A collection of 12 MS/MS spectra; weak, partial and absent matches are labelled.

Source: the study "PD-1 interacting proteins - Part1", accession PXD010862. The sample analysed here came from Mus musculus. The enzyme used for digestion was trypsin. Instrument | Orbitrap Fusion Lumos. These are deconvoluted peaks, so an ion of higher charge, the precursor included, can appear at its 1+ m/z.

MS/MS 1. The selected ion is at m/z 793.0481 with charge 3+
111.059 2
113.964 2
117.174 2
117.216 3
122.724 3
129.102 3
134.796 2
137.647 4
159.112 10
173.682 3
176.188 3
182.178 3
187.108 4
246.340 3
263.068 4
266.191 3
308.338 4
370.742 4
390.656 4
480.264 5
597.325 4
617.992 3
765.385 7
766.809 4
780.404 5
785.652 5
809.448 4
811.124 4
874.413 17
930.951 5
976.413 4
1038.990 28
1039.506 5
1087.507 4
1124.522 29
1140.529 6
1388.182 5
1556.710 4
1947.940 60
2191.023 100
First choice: no confident match

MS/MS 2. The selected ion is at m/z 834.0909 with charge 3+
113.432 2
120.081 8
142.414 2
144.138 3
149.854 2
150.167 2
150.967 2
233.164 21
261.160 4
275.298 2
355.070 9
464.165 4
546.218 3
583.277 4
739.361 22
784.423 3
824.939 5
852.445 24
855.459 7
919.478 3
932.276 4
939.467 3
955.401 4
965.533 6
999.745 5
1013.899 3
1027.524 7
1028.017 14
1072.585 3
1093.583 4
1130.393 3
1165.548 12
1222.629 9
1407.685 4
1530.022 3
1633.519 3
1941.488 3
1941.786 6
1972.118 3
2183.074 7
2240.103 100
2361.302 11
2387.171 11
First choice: not identified

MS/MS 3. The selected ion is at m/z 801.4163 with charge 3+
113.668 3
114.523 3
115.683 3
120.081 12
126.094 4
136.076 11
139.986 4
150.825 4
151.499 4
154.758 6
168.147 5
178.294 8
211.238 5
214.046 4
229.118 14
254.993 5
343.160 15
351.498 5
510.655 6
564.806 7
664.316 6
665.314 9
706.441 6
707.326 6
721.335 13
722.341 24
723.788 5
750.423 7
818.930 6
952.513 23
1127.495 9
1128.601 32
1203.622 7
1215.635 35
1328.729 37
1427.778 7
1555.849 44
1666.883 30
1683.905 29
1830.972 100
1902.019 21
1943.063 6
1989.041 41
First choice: LDNASAFQGAVISPH[Carbamidomethyl]YDSLLVK (prob. 0.55); alternatively LDNASAFQGAVISPHYD[Carbamidomethyl]SLLVK (prob. 0.10)
What each peak is, taking the likeliest candidate:
  1830.972 y16
  1555.849 y14
  1989.041 y18
  1328.729 y11
  1215.635 y10
  1128.601 y9
  1666.883 y15-NH3
  1683.905 y15
  1902.019 y17
  343.160 b3
  229.118 b2
  120.081 immonium F
  136.076 immonium Y
  564.806 y9 2+
  1427.778 y12

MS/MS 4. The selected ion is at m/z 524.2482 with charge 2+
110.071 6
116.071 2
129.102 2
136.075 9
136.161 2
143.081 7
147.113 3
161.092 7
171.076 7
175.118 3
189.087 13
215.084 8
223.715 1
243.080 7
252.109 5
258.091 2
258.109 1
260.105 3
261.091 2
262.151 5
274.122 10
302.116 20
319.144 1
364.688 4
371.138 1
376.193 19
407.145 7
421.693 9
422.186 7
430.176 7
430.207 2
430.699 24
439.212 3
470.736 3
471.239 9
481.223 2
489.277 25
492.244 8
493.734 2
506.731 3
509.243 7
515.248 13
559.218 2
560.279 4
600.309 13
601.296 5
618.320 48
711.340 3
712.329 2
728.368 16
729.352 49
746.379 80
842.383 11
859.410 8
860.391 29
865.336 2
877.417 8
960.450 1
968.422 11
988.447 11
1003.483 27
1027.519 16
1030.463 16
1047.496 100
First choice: ST[Dehydrated]MQELNSR (prob. 0.35); alternatively S[Dehydrated]TMQELNSR (prob. 0.10)
What each peak is, taking the likeliest candidate:
  746.379 y6
  729.352 y6-NH3
  618.320 y5
  860.391 y7-NH3
  489.277 y4
  430.699 y7-NH3 2+
  302.116 b3
  376.193 y3
  728.368 y6-H2O
  600.309 y5-H2O
  274.122 a3
  877.417 y7
  859.410 y7-H2O
  215.084 int T[Dehydrated]M
  171.076 b2
  430.176 b4
  143.081 a2
  262.151 y2
  601.296 y5-NH3
  364.688 y6-H2O 2+
  260.105 int MQ
  175.118 y1
  439.212 y7 2+
  430.207 y7-H2O 2+
  559.218 b5
  960.450 y8
  258.109 int QE

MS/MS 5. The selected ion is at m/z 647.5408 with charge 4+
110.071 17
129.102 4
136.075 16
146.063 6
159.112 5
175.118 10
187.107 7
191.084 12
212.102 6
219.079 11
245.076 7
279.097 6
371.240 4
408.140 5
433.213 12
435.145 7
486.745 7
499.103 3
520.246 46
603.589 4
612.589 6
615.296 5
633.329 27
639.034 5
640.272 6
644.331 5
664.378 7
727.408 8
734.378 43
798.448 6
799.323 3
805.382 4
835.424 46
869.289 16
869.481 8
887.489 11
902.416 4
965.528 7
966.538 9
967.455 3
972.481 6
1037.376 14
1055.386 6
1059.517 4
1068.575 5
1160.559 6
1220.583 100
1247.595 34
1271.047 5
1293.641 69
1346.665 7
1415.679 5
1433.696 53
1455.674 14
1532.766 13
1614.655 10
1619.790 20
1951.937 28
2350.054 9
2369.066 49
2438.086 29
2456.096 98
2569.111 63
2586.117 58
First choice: MSGEC[Carbamidomethyl]APNVSVSVSTSHTTISGGGSR + a sodium ion in place of a proton (+21.982 Da) (site open) (prob. 0.90)
What each peak is:
  2456.096 y25
  1433.696 y15
  2369.066 y24
  520.246 y6
  835.424 y9
  734.378 y8
  1247.595 y13
  2438.086 y25-H2O
  633.329 y7
  1619.790 y17
  110.071 immonium H
  869.289 b8
  1037.376 b10-H2O
  1532.766 y16
  191.084 a2
  433.213 y5
  219.079 b2
  175.118 y1
  187.107 int VS
  1346.665 y14
  486.745 y10 2+
  972.481 y10
  1160.559 y12
  1055.386 b10
  212.102 int PN
  615.296 y13-H2O 2+
  1415.679 y15-H2O
  159.112 int VS-CO
  1059.517 y11

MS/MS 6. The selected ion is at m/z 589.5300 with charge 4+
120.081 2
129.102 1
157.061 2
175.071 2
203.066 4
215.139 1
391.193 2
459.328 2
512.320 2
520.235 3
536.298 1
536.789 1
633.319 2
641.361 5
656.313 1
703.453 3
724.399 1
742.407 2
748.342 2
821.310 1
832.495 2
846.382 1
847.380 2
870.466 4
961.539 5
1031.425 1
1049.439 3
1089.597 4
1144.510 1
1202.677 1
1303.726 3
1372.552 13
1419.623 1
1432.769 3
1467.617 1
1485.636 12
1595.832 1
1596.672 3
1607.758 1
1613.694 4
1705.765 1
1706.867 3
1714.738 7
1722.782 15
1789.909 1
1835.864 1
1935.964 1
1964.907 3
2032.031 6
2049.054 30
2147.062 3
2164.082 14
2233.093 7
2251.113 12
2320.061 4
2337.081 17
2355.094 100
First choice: IRELETQISELQEDLESER with a calcium ion in place of two protons (+37.947 Da) (unlocalised) (prob. 0.90)
What each peak is:
  2355.094 precursor
  1722.782 b14
  1372.552 y11
  1485.636 y12
  1714.738 y14
  641.361 b5
  1613.694 y13
  870.466 b7
  1596.672 y13-NH3
  1964.907 b16
  520.235 y4
  633.319 y5
  742.407 b6
  391.193 y3
  748.342 y6
  512.320 b4
  1835.864 b15
  1705.765 b14-NH3
  724.399 b6-H2O
  1607.758 b13
  1467.617 y12-H2O

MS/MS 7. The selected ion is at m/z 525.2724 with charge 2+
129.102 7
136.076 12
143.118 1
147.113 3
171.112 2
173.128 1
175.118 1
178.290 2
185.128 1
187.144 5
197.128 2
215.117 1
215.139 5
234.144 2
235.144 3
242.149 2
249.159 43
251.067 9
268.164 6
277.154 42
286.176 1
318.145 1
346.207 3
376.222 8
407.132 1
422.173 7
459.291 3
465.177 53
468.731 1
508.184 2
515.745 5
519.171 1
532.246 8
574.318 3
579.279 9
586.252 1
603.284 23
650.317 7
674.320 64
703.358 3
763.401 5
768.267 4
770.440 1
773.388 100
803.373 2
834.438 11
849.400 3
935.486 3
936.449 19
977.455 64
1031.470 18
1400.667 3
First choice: IYVAANS[Formyl]GAR (prob. 0.85)
PTMs: formylation on S7
Calculated monoisotopic mass: 1048.5302 Da
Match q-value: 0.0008
What each peak is:
  773.388 y8
  674.320 y7
  249.159 a2
  277.154 b2
  603.284 y6
  936.449 y9
  136.076 immonium Y
  532.246 y5
  376.222 b3
  171.112 int VA
  242.149 int VAA
  143.118 int VA-CO
  175.118 y1
  468.731 y9 2+
  586.252 y6-NH3

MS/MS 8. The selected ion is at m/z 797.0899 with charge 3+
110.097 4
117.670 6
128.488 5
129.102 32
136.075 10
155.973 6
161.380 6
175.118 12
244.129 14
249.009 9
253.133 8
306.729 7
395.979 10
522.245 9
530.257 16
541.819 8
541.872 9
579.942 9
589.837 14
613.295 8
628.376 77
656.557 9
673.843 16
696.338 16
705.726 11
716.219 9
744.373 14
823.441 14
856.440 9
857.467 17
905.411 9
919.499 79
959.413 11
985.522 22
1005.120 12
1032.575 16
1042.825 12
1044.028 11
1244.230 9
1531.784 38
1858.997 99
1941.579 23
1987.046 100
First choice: ASDKQTLLQNEQLYQPLKDR picked at isotope +1 (prob. 0.90)
PTMs: none
Calculated monoisotopic mass: 2387.2445 Da
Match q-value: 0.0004
What each peak is:
  1987.046 y16
  1858.997 y15
  919.499 y7
  628.376 y5
  1531.784 y12
  985.522 b9
  857.467 b8
  530.257 b5
  1032.575 y8
  244.129 int DK
  175.118 y1
  136.075 immonium Y
  613.295 b6-H2O

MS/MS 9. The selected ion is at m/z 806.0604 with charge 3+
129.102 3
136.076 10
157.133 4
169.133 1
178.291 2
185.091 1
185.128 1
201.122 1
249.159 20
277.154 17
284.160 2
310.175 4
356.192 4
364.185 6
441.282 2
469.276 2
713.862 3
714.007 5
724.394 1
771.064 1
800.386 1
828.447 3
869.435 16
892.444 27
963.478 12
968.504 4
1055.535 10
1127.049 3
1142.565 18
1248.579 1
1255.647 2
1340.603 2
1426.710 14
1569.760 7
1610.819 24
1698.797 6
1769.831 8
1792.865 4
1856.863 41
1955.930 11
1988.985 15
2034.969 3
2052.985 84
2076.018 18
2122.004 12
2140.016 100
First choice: no peptide assigned

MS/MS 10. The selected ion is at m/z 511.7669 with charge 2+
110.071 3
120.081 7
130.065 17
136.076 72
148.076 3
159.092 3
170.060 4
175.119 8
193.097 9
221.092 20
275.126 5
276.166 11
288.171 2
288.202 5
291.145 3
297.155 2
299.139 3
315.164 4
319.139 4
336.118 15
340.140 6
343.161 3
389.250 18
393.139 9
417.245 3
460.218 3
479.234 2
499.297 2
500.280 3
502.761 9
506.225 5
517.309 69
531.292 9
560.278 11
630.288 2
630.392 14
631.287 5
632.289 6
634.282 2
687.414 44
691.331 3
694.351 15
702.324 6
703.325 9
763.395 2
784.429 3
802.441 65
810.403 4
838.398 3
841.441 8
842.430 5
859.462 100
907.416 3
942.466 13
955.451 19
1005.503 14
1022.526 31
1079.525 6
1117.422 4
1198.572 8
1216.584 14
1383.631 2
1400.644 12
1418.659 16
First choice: no confident match

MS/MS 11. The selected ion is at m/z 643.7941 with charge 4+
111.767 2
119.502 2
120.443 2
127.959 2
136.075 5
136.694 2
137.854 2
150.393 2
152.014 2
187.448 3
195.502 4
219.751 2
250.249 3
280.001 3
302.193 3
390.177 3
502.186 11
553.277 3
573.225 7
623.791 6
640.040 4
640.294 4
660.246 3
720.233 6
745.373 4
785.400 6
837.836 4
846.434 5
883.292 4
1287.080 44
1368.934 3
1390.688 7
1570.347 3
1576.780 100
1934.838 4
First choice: M[Oxidation]PC[Carbamidomethyl]AEDYLSVVLNQLC[Carbamidomethyl]VLHEK + a calcium ion in place of two protons (+37.947 Da) (site open) (prob. 0.40)
What each peak is:
  1576.780 y13
  1390.688 y11
  720.233 b6
  136.075 immonium Y
  745.373 y12 2+
  883.292 b7

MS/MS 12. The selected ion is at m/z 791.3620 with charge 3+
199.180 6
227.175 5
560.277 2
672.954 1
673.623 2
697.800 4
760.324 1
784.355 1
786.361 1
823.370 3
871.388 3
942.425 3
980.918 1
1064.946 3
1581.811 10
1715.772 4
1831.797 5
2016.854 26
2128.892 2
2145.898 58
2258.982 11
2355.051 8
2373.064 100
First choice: no peptide assigned